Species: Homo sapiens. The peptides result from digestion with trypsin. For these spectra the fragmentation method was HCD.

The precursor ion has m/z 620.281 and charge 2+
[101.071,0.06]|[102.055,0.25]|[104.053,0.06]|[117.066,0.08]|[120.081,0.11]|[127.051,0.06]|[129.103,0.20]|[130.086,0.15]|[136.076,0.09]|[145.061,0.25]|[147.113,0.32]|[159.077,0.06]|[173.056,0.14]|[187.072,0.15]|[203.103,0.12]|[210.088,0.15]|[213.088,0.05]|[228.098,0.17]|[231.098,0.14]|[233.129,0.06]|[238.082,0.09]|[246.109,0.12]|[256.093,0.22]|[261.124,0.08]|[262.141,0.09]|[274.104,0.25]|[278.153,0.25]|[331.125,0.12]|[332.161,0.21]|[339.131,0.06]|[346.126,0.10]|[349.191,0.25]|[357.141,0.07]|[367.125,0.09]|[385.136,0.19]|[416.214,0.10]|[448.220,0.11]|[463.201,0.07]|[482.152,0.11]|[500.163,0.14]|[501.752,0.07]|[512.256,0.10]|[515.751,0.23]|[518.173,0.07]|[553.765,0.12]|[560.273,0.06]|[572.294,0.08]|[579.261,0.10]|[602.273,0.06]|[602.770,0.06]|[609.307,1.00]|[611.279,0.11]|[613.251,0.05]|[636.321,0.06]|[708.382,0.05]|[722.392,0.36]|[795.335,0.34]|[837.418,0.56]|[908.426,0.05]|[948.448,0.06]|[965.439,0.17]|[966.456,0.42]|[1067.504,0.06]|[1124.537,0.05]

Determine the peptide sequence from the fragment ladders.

Converting the precursor at m/z 620.281 (2+) to neutral mass gives 1238.547 Da.

Starting from water plus a proton (19.018), the y series reads from the C-terminus:
y1 147.113: +128.095 = K
y2 278.153: +131.040 = M
y3 349.191: +71.038 = A
y4 512.256: +163.065 = Y
y5 609.307: +97.051 = P
y6 722.392: +113.085 = L/I
y7 837.418: +115.026 = D
y8 966.456: +129.038 = E
y9 1067.504: +101.048 = T
y10 1124.537: +57.033 = G
From the end of the y ladder to the whole peptide (MH+): 115.02 = a mass that would fit D

Reading from the N-terminal end, the b series starts at a proton (1.007):
b2 173.056: +172.049 = a gap that may be D + G (this step gives no order)
b3 274.104: +101.048 = T
b5 518.173: +244.069 = a gap that may be D + E, or M(+15.99) + P (this step gives no order)

From these steps alone: <gap 115.02>GTEDLPYAMK. Read L as L or I.

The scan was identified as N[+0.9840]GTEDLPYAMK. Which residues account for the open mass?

- N[+0.9840]: calculated 115.027, observed 115.02
Its calculated mass is 1238.549 Da, and the precursor gives 1238.547.

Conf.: 99%
Explained peaks: 102.055 immonium E; 104.053 immonium M; 129.103 y1-18; 130.086 y1-17; 136.076 immonium Y; 145.061 a2; 147.113 y1; 159.077 int GT; 173.056 b2; 203.103 int TE-28; 213.088 int TE-18; 231.098 int TE; 246.109 a3; 256.093 b3-18; 261.124 y2-17; 274.104 b3; 278.153 y2; 332.161 y3-17; 346.126 int TED; 349.191 y3; 385.136 b4-18; 463.201 int PYAM; 500.163 b5-18; 512.256 y4; 518.173 b5; 553.765 y10-18(2+); 609.307 y5; 611.279 precursor-18(2+); 613.251 b6-18; 722.392 y6; 837.418 y7; 948.448 y8-18; 966.456 y8; 1067.504 y9; 1124.537 y10